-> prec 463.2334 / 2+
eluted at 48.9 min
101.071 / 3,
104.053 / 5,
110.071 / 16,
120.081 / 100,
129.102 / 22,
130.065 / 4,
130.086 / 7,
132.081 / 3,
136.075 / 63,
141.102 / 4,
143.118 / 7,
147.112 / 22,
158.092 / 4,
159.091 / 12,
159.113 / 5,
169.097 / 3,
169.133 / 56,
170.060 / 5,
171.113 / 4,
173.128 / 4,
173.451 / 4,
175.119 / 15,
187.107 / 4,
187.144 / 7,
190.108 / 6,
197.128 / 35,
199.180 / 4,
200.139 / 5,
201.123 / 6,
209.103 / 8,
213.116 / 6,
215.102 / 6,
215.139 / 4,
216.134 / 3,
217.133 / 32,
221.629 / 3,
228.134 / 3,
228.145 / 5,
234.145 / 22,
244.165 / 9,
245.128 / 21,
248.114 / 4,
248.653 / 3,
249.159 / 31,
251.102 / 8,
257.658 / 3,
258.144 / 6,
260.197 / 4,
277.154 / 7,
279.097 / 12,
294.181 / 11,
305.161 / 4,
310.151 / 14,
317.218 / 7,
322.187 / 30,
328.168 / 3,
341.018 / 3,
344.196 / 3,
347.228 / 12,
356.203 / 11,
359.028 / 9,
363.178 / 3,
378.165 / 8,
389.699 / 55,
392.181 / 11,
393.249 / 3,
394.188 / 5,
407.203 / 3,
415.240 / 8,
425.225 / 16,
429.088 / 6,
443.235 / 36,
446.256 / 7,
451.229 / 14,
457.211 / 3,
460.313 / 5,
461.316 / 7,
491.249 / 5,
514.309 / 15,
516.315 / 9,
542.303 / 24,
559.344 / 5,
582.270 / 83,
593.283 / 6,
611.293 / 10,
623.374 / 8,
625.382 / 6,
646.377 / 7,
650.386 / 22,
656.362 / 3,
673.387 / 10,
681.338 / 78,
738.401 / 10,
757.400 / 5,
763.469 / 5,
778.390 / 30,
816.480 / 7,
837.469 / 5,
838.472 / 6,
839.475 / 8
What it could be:
#1 FPVMEFR - confident
PTMs: none
Precursor mass error: -0.6 ppm
Matched intensity: 37%
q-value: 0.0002
Precursor neutral mass: 924.452 Da
Fragment assignments: 175.119 is y_1; 322.187 is y_2; 451.229 is y_3; 582.270 is y_4; 681.338 is y_5; 778.390 is y_6; 389.699 is y_6++; 245.128 is b_2; 344.196 is b_3; 158.092 is y_1-NH3; 305.161 is y_2-NH3; 217.133 is a_2; 328.168 is int PVM; 457.211 is int PVME; 104.053 is immonium M; 120.081 is immonium F

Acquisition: Digestion was done with trypsin. The mass spectrometer used was Orbitrap Fusion, with HCD as the fragmentation method.